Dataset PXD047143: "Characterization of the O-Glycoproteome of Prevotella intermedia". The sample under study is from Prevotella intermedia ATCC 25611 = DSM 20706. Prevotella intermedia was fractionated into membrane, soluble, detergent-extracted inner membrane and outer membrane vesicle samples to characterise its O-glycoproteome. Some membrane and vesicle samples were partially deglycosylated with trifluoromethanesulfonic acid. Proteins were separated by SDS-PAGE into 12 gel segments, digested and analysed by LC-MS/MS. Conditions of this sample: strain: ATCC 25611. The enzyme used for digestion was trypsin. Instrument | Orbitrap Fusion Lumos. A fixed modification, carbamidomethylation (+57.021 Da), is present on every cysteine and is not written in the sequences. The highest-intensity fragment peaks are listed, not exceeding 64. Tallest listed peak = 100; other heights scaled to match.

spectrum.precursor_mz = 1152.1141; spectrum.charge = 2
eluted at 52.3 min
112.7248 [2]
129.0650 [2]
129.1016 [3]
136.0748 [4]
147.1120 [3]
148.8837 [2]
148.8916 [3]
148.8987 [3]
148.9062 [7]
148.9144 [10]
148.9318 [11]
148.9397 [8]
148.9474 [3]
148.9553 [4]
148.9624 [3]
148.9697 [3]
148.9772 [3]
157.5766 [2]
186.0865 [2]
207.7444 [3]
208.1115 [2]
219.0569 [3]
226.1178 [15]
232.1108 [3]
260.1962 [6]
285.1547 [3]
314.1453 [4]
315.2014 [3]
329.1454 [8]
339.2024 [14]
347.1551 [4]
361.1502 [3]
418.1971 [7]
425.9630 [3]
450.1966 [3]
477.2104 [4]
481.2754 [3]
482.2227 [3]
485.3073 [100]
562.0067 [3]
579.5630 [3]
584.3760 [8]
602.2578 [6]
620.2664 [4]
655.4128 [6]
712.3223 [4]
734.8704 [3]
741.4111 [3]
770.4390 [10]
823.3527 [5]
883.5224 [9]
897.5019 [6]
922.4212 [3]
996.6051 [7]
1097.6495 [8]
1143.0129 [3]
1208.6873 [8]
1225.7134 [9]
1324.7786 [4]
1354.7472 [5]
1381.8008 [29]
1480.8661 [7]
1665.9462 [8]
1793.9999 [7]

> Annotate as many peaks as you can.
147.11 y1 +K
260.20 y2 +I
485.31 y4 +PQ
584.38 y5 +V
655.41 y6 +A
770.44 y7 +D
883.52 y8 +I
996.61 y9 +L
1097.65 y10 +T
1225.71 y11 +Q
1324.78 y12 +V
1381.80 y13 +G
1480.87 y14 +V
1665.95 y16 +GQ
1794.00 y18 +GA
897.50 y18++
347.16 b4
823.35 b9
922.42 b10 +V
129.10 y1-H2O
1208.69 y11-NH3
329.15 b4-H2O
620.27 b7-H2O
129.07 int. GA
186.09 int. GQ
226.12 int. PQ
285.15 int. GQV
314.15 int. GAGQ
339.20 int. PQI
136.07 immonium Y

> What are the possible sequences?
TSSAYGAGQVGVQTLIDAVPQIK [very strong]

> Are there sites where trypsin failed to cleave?
No site was missed.

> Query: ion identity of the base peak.
Peak m/z 485.3073 -> y4: the last 4 residues (PQIK), charge 1+.

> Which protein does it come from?
L-asparaginase 2 (CTM50_07170, A0A2D3NBT0), residues 44 to 66 (shared; other genes: 12).